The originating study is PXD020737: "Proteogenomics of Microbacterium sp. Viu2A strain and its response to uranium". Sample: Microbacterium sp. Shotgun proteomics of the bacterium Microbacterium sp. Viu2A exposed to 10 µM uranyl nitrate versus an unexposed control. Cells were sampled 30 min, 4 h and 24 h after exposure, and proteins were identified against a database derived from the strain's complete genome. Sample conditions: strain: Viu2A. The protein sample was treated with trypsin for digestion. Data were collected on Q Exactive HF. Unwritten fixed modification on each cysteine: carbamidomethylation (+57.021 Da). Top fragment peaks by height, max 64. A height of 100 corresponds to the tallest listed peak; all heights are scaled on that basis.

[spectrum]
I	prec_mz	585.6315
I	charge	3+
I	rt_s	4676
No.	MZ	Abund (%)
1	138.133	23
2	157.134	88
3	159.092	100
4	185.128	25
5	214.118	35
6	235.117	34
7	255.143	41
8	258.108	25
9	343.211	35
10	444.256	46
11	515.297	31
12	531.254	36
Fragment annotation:
- 157.134: a2
- 159.092: W immonium
- 185.128: b2
- 214.118: y4-NH3++
- 255.143: y2-NH3
- 258.108: int(DAA)
- 343.211: y3
- 444.256: y4
- 515.297: y5
Best hit: ALDAAVAAQDGWAATAPR, possible, 60%